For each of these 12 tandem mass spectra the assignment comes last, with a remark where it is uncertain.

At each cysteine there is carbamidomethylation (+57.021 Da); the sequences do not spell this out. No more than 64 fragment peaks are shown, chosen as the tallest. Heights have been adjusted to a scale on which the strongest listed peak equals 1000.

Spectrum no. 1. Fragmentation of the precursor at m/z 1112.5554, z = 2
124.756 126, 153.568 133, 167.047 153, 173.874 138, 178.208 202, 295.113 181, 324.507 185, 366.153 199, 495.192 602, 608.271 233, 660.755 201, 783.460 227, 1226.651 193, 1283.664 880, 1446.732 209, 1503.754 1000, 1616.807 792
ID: MYAEILGYGLSGDASHITTPK [90%]
Precursor error: +3.6 ppm
Bonds covered: 8 of 20
Observed mass: 2223.096 Da
Peak identities: y(12) (1226.651), y(13) (1283.664), y(14) (1446.732), y(15) (1503.754), y(16) (1616.807), b(2) (295.113), b(3) (366.153), b(4) (495.192), b(5) (608.271)

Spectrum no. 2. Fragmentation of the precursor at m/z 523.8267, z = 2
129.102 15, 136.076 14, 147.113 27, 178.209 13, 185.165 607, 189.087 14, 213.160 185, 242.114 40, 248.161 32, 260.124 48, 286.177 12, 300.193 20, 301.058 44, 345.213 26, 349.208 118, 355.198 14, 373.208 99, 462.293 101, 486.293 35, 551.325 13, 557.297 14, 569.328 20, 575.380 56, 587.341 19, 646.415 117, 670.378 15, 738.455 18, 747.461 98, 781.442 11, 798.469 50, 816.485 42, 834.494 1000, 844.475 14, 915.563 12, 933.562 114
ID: LVSTAIITTK [99%]
Precursor error: +0.5 ppm
Bonds covered: 9 of 9
Observed mass: 1045.639 Da
Peak identities: y(1) (147.113), y(2) (248.161), y(3) (349.208), y(4) (462.293), y(5) (575.380), y(6) (646.415), y(7) (747.461), y(8) (834.494), y(9) (933.562), b(2) (213.160), b(3) (300.193), y(1)-H2O (129.102), y(8)-H2O (816.485), a(2) (185.165), int(ST) (189.087), int(STA-H2O) (242.114), int(STA) (260.124), int(TAI) (286.177), int(STAI) (373.208)

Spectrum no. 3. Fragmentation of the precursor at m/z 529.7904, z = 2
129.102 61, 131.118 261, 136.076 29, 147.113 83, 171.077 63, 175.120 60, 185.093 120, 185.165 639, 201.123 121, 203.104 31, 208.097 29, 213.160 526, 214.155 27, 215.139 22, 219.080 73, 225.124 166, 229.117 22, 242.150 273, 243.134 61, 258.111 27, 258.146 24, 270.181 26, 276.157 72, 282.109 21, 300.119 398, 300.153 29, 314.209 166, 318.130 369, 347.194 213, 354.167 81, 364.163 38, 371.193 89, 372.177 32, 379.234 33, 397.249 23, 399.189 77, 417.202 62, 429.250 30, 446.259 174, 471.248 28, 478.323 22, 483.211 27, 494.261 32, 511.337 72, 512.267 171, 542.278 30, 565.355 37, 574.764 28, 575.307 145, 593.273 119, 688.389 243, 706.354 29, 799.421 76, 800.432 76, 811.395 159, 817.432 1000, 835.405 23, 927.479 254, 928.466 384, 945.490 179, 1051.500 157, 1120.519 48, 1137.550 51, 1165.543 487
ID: LQELEVAEK [99%]
Precursor error: +0.7 ppm
Bonds covered: 8 of 8
Observed mass: 1057.566 Da
Peak identities: y(1) (147.113), y(2) (276.157), y(3) (347.194), y(4) (446.259), y(5) (575.307), y(6) (688.389), y(7) (817.432), y(8) (945.490), b(2) (242.150), b(3) (371.193), y(1)-H2O (129.102), y(2)-H2O (258.146), y(7)-H2O (799.421), y(8)-H2O (927.479), y(8)-NH3 (928.466), b(2)-NH3 (225.124), b(3)-NH3 (354.167), a(2) (214.155), int(EV-CO) (201.123), int(EL-CO) (215.139), int(EV) (229.117), int(EL) (243.134), int(QE) (258.111), int(EVA) (300.153), int(ELE) (372.177), int(ELEV) (471.248), y(7)-H2O isotope (800.432)

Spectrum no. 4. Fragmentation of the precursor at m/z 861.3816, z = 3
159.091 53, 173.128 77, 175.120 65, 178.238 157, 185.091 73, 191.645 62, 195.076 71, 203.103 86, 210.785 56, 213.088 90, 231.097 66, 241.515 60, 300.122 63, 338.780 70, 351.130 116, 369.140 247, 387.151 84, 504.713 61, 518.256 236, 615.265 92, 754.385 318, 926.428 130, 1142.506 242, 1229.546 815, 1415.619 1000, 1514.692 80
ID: ETSSLNSTM(+15.99)TVWSSEGDHVEVDR [90%]
Precursor error: -0.3 ppm
Bonds covered: 9 of 22
Observed mass: 2581.123 Da
Peak identities: y(1) (175.120), y(6) (754.385), y(8) (926.428), y(10) (1142.506), y(11) (1229.546), y(11)++ (615.265), y(12) (1415.619), y(13) (1514.692), b(2) (231.097), b(5) (518.256), b(2)-H2O (213.088), b(3)-H2O (300.122), b(4)-H2O (387.151), a(2) (203.103), imm W (159.091)

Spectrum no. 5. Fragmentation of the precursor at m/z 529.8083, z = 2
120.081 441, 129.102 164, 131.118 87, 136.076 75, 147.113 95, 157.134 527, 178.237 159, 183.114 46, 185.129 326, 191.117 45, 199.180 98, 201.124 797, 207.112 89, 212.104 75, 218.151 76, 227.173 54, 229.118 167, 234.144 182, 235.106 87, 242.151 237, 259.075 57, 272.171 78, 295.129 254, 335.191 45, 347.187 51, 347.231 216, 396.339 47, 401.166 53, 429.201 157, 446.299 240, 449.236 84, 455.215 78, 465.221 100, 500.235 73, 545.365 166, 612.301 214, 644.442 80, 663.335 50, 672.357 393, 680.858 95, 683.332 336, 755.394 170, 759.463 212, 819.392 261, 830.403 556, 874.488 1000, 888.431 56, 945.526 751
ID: LADDVVVLSK [99%]
Precursor error: +0.1 ppm
Bonds covered: 9 of 9
Observed mass: 1057.602 Da
Peak identities: y(1) (147.113), y(2) (234.144), y(3) (347.231), y(4) (446.299), y(5) (545.365), y(6) (644.442), y(7) (759.463), y(8) (874.488), y(9) (945.526), b(2) (185.129), y(1)-H2O (129.102), a(2) (157.134), int(ADDV) (401.166), int(DDVV) (429.201)

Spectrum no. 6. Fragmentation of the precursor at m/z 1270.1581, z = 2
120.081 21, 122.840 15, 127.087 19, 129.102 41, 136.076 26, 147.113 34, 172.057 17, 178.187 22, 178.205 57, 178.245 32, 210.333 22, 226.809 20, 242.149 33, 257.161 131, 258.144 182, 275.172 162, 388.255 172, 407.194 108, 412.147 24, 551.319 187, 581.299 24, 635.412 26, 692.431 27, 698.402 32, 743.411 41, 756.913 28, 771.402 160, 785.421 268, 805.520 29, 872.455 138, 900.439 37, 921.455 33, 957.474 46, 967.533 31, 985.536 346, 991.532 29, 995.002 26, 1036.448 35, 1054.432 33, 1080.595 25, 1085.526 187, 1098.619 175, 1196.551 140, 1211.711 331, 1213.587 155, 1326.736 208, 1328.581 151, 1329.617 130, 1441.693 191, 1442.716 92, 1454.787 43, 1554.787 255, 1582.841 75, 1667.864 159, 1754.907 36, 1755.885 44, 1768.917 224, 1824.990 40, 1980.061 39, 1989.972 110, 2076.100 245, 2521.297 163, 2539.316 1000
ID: KYDGPPLTLLIDQGAGDSFYIQK [99%]
Precursor error: +0.4 ppm
Bonds covered: 16 of 22
Observed mass: 2538.302 Da
Peak identities: y(1) (147.113), y(2) (275.172), y(3) (388.255), y(4) (551.319), y(6) (785.421), y(7) (900.439), y(8) (957.474), y(10) (1085.526), y(11) (1213.587), y(13) (1441.693), y(14) (1554.787), y(15) (1667.864), y(16) (1768.917), y(19) (2076.100), b(3) (407.194), b(7) (771.402), b(8) (872.455), b(9) (985.536), b(10) (1098.619), b(11) (1211.711), b(12) (1326.736), b(13) (1454.787), b(15) (1582.841), b(17) (1754.907), b(19)++ (995.002), y(1)-H2O (129.102), y(2)-H2O (257.161), y(2)-NH3 (258.144), y(11)-NH3 (1196.551), b(9)-H2O (967.533), b(10)-H2O (1080.595), a(7) (743.411), parent (2539.316), int(IQ) (242.149), int(PPLTLL) (635.412), imm F (120.081), imm Y (136.076)

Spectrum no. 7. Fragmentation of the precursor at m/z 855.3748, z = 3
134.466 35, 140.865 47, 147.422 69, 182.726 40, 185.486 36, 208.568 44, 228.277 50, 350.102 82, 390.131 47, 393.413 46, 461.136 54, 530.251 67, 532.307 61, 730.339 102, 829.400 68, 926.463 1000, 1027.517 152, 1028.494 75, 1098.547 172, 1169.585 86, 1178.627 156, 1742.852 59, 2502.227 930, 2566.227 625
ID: (+42.01)-MESM(+15.99)DVAQEGTSAAATPVAENGPDK [85%]; (+42.01)-M(+15.99)ESMDVAQEGTSAAATPVAENGPDK [5%]
Precursor error: -1.1 ppm
Bonds covered: 9 of 24
Observed mass: 2563.103 Da
Peak identities for the first candidate: y(5) (530.251), y(7) (730.339), y(8) (829.400), y(9) (926.463), y(10) (1027.517), y(11) (1098.547), y(12) (1169.585), y(18) (1742.852), b(3) (390.131), int(SM(+15.99)D) (350.102)

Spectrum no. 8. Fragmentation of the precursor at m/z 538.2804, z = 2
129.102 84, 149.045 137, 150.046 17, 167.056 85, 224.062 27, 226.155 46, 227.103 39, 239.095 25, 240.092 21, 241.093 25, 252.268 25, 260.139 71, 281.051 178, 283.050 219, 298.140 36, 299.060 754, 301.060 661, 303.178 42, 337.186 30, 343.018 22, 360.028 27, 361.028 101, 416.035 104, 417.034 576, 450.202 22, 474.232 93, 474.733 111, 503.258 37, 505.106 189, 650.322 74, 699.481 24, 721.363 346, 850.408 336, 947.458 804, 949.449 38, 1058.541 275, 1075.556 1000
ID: KPEAFAEAGR [99%]
Precursor error: +0.4 ppm
Bonds covered: 6 of 9
Observed mass: 1074.546 Da
Peak identities: y(3) (303.178), y(5) (503.258), y(6) (650.322), y(7) (721.363), y(8) (850.408), y(9) (947.458), y(9)++ (474.232), b(2) (226.155), b(3)-H2O (337.186), parent (1075.556), int(PEA) (298.140), y(9)++ isotope (474.733)

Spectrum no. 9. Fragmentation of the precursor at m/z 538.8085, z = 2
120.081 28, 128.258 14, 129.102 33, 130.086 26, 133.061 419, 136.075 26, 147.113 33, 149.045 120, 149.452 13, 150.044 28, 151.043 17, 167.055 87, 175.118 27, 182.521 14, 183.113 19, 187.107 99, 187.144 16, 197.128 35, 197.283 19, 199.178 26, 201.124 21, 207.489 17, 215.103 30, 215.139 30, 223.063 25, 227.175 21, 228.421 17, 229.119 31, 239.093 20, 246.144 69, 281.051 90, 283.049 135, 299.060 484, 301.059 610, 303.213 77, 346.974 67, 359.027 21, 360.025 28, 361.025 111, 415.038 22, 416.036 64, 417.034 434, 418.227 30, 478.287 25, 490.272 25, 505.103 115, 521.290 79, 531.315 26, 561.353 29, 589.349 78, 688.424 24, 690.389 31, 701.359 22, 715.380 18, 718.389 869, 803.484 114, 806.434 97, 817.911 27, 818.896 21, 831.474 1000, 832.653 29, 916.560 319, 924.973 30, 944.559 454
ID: RFVSVELLN [98%]
Precursor error: -0.1 ppm
Bonds covered: 4 of 8
Observed mass: 1075.602 Da
Peak identities: y(1) (133.061), y(2) (246.144), b(5) (589.349), b(6) (718.389), b(7) (831.474), b(8) (944.559), y(2)-NH3 (229.119), b(6)-NH3 (701.359), a(5) (561.353), a(7) (803.484), a(8) (916.560), int(VS) (187.107), int(LL) (227.175), imm F (120.081)

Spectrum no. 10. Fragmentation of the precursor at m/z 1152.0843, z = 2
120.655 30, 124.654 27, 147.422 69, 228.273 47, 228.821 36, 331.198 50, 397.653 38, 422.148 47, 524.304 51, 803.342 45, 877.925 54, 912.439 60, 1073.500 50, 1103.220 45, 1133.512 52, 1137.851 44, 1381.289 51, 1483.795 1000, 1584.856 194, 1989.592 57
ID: SDSNTTLTPSTESPALEIKPSK [60%]; something unlisted [40%]
Observed mass: 2302.154 Da
Peak identities: y(3) (331.198), y(14) (1483.795), y(15) (1584.856), b(8)-NH3 (803.342)

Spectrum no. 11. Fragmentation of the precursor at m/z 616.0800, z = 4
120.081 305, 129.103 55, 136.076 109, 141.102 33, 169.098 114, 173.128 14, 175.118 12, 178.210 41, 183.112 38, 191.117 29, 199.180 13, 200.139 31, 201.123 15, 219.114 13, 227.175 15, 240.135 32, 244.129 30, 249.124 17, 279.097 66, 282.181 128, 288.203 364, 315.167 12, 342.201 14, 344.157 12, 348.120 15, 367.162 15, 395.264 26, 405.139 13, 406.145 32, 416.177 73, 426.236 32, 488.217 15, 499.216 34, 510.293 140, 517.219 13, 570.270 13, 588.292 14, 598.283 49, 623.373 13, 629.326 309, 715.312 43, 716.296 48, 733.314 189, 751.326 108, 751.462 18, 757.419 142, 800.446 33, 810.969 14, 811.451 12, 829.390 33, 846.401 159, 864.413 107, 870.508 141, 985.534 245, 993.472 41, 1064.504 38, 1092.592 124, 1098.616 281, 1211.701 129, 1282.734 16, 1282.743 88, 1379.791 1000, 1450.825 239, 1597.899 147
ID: QVYDSGTIFAPAILDIKPEDLR [99%]
Precursor error: +0.3 ppm
Bonds covered: 13 of 21
Observed mass: 2460.291 Da
Peak identities: y(1) (175.118), y(2) (288.203), y(5) (629.326), y(5)++ (315.167), y(6) (757.419), y(7) (870.508), y(8) (985.534), y(9) (1098.616), y(10) (1211.701), y(11) (1282.734), y(12) (1379.791), y(13) (1450.825), y(14) (1597.899), b(7) (751.326), b(8) (864.413), b(4)-H2O (488.217), b(7)-H2O (733.314), b(8)-H2O (846.401), b(9)-H2O (993.472), b(10)-H2O (1064.504), a(2) (200.139), int(AP-CO) (141.102), int(AP) (169.098), int(FA-CO) (191.117), int(IL-CO) (199.180), int(FA) (219.114), int(IL) (227.175), int(APA) (240.135), int(YD) (279.097), int(PAI) (282.181), int(ILD) (342.201), int(PAIL) (395.264), int(PAILD) (510.293), int(PAILDI) (623.373), imm F (120.081), imm Y (136.076)

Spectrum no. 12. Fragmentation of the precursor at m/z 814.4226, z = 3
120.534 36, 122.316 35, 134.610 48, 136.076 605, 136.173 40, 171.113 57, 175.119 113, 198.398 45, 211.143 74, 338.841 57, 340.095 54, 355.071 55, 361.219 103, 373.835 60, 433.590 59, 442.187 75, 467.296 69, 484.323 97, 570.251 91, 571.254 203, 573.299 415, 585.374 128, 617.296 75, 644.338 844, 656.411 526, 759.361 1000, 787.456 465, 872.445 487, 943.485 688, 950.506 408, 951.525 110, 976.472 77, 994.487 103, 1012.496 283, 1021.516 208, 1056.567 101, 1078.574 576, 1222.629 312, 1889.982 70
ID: GPLTIDEGASAPLYLALDAPDSVR [90%]
Precursor error: -1.1 ppm
Bonds covered: 10 of 23
Observed mass: 2440.246 Da
Peak identities: y(1) (175.119), y(3) (361.219), y(5) (573.299), y(6) (644.338), y(7) (759.361), y(8) (872.445), y(9) (943.485), y(10) (1056.567), b(11) (1012.496), b(13) (1222.629), b(11)-H2O (994.487), int(PL) (211.143), imm Y (136.076)

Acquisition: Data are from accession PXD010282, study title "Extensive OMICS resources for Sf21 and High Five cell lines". Species in the dataset: Spodoptera frugiperda and Trichoplusia ni. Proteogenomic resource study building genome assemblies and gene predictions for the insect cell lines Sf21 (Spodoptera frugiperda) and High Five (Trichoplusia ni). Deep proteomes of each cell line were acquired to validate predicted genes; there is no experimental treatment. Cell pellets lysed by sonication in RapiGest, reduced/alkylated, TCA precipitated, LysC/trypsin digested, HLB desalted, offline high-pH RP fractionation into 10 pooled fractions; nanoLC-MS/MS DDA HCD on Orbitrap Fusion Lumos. Proteolytic enzyme: trypsin. Note that fragments of known charge are reported as if singly charged.